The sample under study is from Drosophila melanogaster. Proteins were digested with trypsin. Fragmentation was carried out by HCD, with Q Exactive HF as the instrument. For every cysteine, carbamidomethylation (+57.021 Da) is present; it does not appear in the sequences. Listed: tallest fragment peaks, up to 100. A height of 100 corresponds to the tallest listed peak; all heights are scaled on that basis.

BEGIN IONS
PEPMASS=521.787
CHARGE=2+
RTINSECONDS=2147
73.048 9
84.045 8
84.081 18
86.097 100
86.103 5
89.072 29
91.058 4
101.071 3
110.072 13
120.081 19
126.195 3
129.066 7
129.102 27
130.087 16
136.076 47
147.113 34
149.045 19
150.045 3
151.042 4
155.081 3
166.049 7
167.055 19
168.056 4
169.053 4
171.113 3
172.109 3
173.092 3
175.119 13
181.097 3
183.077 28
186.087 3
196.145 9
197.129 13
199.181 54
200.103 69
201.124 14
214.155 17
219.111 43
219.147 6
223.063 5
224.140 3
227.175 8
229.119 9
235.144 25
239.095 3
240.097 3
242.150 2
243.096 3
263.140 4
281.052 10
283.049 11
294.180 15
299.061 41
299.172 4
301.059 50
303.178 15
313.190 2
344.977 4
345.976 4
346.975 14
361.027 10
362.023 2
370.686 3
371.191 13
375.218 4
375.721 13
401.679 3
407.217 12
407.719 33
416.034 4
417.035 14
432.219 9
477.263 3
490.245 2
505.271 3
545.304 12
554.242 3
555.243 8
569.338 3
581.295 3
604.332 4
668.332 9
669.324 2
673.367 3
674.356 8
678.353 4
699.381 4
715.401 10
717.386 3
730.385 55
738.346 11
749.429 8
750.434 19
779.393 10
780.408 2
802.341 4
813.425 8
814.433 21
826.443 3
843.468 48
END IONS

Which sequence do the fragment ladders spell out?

The neutral mass calculated from the precursor m/z 521.787 and charge 2+ is 1041.559 Da.

With water plus a proton (19.018) as the starting point, the y ladder from the C-terminus reads:
y1 175.119: +156.101 = R
y2 303.178: +128.059 = Q
y3 432.219: +129.041 = E
y4 545.304: +113.085 = L/I
y5 673.367: +128.063 = Q
y6 730.385: +57.018 = G
y7 843.468: +113.083 = L/I
MH+ exceeds the last y ion by 199.10, corresponding to possibly A + Q (order not shown)

Take a proton (1.007) as the start and read the b series from the N-terminus:
b2 200.103: +199.096 = possibly A + Q (order not shown)
b3 313.190: +113.087 = L/I

From these steps alone: [199.096]LGQLEQR. Read L as L or I.

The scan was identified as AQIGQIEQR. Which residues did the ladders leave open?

The gap of 199.096 is AQ, calculated 199.096.
The whole peptide comes to 1041.557 Da, against 1041.559 measured.

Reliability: 99%
Matched peaks:
84.045 immonium E-18
86.097 immonium L/I
101.071 immonium Q
172.109 a(2)
175.119 y(1)
183.077 b(2)-17
200.103 b(2)
299.172 int. QIG
303.178 y(2)
313.190 b(3)
371.191 int. QIE
432.219 y(3)
477.263 y(8)-18^2
545.304 y(4)
673.367 y(5)
730.385 y(6)
826.443 y(7)-17
843.468 y(7)